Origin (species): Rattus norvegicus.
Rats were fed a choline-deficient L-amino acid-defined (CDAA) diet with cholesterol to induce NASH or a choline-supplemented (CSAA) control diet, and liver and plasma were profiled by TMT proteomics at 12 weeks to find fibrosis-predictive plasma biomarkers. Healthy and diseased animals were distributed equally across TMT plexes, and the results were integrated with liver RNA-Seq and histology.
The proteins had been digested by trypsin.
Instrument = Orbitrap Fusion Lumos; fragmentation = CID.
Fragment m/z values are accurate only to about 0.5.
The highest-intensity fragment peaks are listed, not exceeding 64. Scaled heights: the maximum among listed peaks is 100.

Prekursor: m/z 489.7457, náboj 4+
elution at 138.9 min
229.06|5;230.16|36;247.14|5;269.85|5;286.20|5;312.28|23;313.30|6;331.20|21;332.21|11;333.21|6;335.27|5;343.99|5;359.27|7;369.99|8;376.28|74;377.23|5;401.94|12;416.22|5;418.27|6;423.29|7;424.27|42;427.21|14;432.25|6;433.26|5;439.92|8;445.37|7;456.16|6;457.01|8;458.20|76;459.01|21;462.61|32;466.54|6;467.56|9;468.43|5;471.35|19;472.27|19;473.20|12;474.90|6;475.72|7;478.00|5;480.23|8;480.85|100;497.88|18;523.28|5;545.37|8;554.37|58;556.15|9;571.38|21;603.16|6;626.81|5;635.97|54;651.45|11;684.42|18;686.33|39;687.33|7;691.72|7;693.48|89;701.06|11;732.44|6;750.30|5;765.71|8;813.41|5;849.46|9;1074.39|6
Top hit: [TMT6plex]-EVLDYIDHSVEN[Deamidated]HR
Reliability: 0.95
Lower-ranked matches: none in contention
Formula: C82[13C]4H131N22[15N]O29; Precursor error: -2.6 ppm; Bond coverage: 10 of 13; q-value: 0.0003; Source protein: Cytochrome P450 2B3 (Cyp2b3, P13107); Position in protein: 240-253; Organism: Rattus norvegicus; Order taken from the database: D7-S9, H13-R14
Interpreted peaks: 312.28 -> y(2); 427.21 -> y(3); 556.15 -> y(4); 497.88 -> y(8)²⁺; 554.37 -> y(9)²⁺; 369.99 -> y(9)³⁺; 635.97 -> y(10)²⁺; 424.27 -> y(10)³⁺; 693.48 -> y(11)²⁺; 462.61 -> y(11)³⁺; 359.27 -> b(1); 458.20 -> b(2); 571.38 -> b(3); 686.33 -> b(4); 849.46 -> b(5); 651.45 -> b(9)²⁺; 701.06 -> b(10)²⁺; 626.81 -> y(10)-H2O²⁺; 684.42 -> y(11)-H2O²⁺; 331.20 -> a(1); 459.01 -> b(2) isotope; 687.33 -> b(4) isotope